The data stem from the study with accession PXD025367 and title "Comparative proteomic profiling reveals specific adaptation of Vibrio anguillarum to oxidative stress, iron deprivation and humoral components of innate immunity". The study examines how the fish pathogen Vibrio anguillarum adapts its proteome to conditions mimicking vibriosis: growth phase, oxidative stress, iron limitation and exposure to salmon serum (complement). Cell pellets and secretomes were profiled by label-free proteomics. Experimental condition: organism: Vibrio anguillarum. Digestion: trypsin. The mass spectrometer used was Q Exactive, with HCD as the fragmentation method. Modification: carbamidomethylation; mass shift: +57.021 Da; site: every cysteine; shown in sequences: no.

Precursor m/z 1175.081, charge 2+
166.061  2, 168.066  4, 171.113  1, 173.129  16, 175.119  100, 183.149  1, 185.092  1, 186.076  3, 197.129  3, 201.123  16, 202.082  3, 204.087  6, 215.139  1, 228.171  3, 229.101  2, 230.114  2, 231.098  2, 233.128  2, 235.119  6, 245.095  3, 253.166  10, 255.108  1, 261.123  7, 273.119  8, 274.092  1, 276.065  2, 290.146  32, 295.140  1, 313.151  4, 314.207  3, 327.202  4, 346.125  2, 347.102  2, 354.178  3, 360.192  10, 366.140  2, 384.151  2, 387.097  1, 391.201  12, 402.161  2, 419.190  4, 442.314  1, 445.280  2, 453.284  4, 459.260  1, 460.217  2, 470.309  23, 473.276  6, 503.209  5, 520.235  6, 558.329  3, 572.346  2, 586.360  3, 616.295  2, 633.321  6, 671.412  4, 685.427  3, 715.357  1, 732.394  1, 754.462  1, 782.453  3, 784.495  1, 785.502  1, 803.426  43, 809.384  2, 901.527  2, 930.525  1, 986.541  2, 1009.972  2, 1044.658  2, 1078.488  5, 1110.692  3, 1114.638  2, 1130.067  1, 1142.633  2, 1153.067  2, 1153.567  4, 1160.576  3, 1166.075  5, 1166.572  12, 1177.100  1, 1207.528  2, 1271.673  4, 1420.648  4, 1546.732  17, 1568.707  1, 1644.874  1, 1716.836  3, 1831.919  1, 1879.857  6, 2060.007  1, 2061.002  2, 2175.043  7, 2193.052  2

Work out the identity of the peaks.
[(171.113, "internal-AV"), (173.129, "a2"), (175.119, "y1"), (185.092, "internal-PS"), (197.129, "internal-LT-H2O"), (201.123, "b2"), (215.139, "internal-LT"), (231.098, "internal-TE"), (273.119, "y2-NH3"), (276.065, "internal-CD"), (290.146, "y2"), (295.140, "internal-PSQ-H2O"), (313.151, "internal-PSQ"), (314.207, "b3"), (346.125, "internal-TED"), (347.102, "internal-CDA"), (402.161, "y3-NH3"), (419.190, "y3"), (442.314, "a4"), (453.284, "b4-NH3"), (460.217, "internal-PSQF"), (470.309, "b4"), (503.209, "y4-NH3"), (520.235, "y4"), (616.295, "y5-NH3"), (633.321, "y5"), (715.357, "y6-NH3"), (732.394, "y6"), (754.462, "a7"), (782.453, "b7"), (803.426, "y7"), (809.384, "b15(2+)"), (986.541, "b9"), (1009.972, "y18-NH3(2+)"), (1078.488, "y9"), (1114.638, "a11"), (1142.633, "b11"), (1166.075, "precursor-H2O(2+)"), (1166.572, "precursor-NH3(2+)"), (1207.528, "y10"), (1271.673, "b12"), (1420.648, "y13"), (1546.732, "b14"), (1716.836, "b16"), (1879.857, "y17"), (2060.007, "b19"), (2061.002, "b19 M+1"), (2175.043, "b20")]

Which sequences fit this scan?
* SLLRPSQFGGVECDAVLTEDR [99%]

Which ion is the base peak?
You are looking at y1 at m/z 175.119, which corresponds to the last residue (R), charge 1+.

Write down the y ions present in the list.
y1, y2, y3, y4, y5, y6, y7, y9, y10, y13 and y17.

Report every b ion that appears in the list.
b2, b3, b4, b7, b9, b11, b12, b14, b15, b16, b19 and b20.